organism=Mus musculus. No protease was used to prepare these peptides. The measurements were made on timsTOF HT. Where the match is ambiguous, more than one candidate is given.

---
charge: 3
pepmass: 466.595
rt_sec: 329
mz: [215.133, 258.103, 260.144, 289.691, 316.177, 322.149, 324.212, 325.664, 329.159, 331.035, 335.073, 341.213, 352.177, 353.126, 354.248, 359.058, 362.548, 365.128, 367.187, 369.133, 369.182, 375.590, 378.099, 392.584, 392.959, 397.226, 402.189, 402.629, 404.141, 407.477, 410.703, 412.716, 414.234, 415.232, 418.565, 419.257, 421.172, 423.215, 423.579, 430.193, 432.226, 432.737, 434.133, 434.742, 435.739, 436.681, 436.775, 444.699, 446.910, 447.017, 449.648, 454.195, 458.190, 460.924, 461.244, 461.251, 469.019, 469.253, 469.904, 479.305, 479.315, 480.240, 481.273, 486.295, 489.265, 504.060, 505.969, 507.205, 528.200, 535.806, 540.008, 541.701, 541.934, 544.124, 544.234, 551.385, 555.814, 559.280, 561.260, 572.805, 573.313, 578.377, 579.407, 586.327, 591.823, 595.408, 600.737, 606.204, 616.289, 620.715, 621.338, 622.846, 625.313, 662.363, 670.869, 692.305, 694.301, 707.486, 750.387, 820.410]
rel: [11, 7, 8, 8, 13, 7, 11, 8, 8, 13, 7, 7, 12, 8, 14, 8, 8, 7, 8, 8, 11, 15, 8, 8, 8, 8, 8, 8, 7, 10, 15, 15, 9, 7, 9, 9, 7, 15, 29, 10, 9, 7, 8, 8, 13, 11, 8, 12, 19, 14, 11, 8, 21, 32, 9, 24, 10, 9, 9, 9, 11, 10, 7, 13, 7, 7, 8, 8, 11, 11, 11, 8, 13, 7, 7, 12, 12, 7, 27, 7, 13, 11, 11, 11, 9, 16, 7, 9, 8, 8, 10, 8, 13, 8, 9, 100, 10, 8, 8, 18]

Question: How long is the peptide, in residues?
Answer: A total of 11 residues.

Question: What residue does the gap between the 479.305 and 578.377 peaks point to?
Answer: Gap: 99.072 | Match: valine (V) | Residue mass: 99.068

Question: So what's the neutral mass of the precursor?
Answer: The calculation (m/z − 1.00728) × 3 returns 1396.763 Da.

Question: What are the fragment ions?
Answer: y5+ 692.31, prec-NH3+++ 460.92, y4+ 561.26, y6+ 820.41, y6++ 410.70, b5+ 578.38, y10++ 621.34, b4+ 479.31, b7++ 419.26, y3+ 432.23, b5++ 289.69, y6-NH3++ 402.19, y4-NH3+ 544.23, y9++ 572.81

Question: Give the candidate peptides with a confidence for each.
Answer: RPPKVKMEQRE (confident)